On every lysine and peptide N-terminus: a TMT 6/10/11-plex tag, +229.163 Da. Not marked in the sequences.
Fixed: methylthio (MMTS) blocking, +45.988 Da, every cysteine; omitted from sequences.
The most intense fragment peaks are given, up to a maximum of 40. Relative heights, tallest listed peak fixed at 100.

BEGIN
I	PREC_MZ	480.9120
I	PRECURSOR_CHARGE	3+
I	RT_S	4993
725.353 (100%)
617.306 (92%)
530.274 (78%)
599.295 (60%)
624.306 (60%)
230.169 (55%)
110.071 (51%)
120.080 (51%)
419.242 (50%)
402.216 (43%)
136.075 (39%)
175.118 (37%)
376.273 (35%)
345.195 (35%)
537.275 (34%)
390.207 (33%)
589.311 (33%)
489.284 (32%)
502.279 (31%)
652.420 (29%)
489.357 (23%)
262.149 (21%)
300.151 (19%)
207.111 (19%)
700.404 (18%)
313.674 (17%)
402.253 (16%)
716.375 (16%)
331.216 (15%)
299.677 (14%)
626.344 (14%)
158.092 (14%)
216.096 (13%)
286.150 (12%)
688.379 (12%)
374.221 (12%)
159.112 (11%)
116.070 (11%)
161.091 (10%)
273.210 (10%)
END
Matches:
* DGQSVTSFSQR - very strong
Formula: C57[13C]4H98N17[15N]O22
Monoisotopic mass: 1439.7208 Da
Error: -4.6 ppm
Share of listed intensity explained: 64%
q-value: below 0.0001
Stretches of unproven order: S9-Q10
Annotated peaks:
725.35,y6
617.31,b4
530.27,b3
599.30,b4-H2O
624.31,y5
230.17,whole tag
120.08,immonium F
402.22,b2
175.12,y1
345.20,b1
537.28,y4
390.21,y3
589.31,a4
502.28,a3
716.38,b5
158.09,y1-NH3
216.10,int. QS
286.15,y2-NH3
688.38,a5
374.22,a2

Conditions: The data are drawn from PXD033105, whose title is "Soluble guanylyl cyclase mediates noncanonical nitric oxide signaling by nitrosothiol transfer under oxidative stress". Species listed for the study: Mus musculus and Rattus norvegicus. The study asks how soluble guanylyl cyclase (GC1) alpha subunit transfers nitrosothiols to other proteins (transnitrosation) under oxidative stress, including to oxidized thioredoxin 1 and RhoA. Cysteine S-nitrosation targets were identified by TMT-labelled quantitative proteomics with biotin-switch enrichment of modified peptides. Protease for the digest: trypsin. MS/MS acquired on Q Exactive HF.